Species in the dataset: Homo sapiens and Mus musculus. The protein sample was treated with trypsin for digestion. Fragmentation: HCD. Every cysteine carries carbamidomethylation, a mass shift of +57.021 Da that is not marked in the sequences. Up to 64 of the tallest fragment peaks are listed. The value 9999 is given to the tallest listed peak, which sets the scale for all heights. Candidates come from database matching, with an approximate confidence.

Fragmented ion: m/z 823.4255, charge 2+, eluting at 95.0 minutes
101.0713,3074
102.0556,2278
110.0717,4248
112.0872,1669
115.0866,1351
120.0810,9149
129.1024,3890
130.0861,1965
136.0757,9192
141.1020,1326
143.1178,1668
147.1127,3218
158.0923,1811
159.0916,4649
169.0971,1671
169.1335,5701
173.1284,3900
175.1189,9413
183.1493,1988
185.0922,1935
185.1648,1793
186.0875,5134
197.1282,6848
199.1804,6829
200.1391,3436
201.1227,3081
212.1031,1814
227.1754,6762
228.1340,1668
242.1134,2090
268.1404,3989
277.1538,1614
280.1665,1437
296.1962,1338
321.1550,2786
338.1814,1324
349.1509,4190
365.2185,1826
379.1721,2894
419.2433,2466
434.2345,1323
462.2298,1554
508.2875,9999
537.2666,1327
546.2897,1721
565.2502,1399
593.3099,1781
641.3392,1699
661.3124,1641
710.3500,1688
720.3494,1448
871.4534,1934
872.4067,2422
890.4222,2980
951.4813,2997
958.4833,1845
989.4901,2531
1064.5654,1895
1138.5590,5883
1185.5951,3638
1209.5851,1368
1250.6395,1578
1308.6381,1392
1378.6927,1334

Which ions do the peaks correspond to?
175.1189 [y1 +R], 338.1814 [y2 +Y], 508.2875 [y4 +AV], 710.3500 [y6 +SD], 951.4813 [y8 +QI], 1064.5654 [y9 +I], 1250.6395 [y10 +W], 1378.6927 [y11 +Q], 268.1404 [b2 +[-17.0265]-QR], 1138.5590 [b9], 1209.5851 [b10 +A], 158.0923 [y1-NH3], 321.1550 [y2-NH3], 379.1721 [b3-NH3], 565.2502 [b4-NH3], 101.0713 [imm. Q], 112.0872 [imm. R-NH3], 136.0757 [imm. Y], 159.0916 [imm. W]

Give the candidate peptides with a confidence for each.
[-17.0265]-QRQWIQISDAVYR - 0.99

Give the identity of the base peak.
The peak at m/z 508.2875 is the ion y4, which here means the last 4 residues (AVYR), charge 1+.

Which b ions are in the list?
b2, b9 and b10.

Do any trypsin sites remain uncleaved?
1 in total, after R2.